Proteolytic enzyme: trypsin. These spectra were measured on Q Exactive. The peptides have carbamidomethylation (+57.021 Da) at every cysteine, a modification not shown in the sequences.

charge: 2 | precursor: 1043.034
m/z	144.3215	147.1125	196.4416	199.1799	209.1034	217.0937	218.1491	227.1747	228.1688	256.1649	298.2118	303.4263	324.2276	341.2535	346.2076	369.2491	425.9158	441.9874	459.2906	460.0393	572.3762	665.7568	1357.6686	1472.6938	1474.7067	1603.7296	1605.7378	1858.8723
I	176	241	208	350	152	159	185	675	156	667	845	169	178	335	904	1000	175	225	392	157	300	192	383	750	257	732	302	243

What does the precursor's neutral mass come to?
2084.053 Da [(m/z − 1.00728) × 2].

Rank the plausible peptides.
#1 LLAALMDDEGGNGQQLLGAAK, probability 99%

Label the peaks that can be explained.
147.11: y1; 199.18: a2; 218.15: y2; 227.17: b2; 256.16: LAA internal; 298.21: b3; 341.25: a4; 346.21: y4; 369.25: b4; 459.29: y5; 572.38: y6; 1357.67: y14; 1472.69: y15; 1603.73: y16

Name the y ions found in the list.
y1, y2, y4, y5, y6, y14, y15 and y16.

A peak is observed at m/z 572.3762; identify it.
m/z 572.3762, ion y6, the last 6 residues (LLGAAK), charge 1+.

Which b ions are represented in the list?
b2, b3 and b4.